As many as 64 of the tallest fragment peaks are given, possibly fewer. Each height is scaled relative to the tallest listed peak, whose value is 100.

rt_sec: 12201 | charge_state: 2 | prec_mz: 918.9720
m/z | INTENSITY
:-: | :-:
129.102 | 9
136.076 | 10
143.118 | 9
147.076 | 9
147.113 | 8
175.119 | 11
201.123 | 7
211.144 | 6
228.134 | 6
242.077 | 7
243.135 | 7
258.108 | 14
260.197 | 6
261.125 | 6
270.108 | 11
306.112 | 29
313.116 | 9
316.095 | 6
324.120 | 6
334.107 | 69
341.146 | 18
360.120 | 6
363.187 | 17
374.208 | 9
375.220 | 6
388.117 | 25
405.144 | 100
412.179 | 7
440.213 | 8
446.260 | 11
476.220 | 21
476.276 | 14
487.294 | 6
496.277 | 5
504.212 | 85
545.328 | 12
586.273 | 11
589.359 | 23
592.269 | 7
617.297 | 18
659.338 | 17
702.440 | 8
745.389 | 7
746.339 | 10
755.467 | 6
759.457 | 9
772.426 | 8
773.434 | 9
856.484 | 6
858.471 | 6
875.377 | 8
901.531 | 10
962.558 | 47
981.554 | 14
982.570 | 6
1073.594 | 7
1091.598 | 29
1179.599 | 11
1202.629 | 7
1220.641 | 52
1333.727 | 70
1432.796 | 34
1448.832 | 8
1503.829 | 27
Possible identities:
1) (cam)-M(ox)EAVLEEPYILLTDK (50%)
2) M(ox)E(cam)AVLEEPYILLTDK (20%)
The fragments leave the site open.
Neutral mass: 1835.929 Da
Marked peaks (first sequence): 405.144 -> b3, 504.212 -> b4, 1333.727 -> y11, 334.107 -> b2, 1220.641 -> y10, 962.558 -> y8, 1432.796 -> y12, 306.112 -> a2, 1091.598 -> y9, 1503.829 -> y13, 589.359 -> y5, 476.220 -> a4, 341.146 -> b3-CH4SO, 617.297 -> b5, 363.187 -> y3, 476.276 -> y4, 270.108 -> b2-CH4SO, 746.339 -> b6, 136.076 -> Imm-Y, 374.208 -> PYI internal, 129.102 -> y1-H2O, 147.113 -> y1, 440.213 -> b4-CH4SO, 875.377 -> b7, 702.440 -> y6, 1073.594 -> y9-H2O, 1202.629 -> y10-H2O, 243.135 -> LE internal, 316.095 -> b2-H2O, 487.294 -> PYIL internal, 261.125 -> PY internal

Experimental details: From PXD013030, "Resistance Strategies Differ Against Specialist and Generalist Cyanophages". Sample details: organism: Synechococcus; treatment: cyanophage infection. The peptides result from digestion with trypsin. MS/MS on Q Exactive, fragmentation by HCD.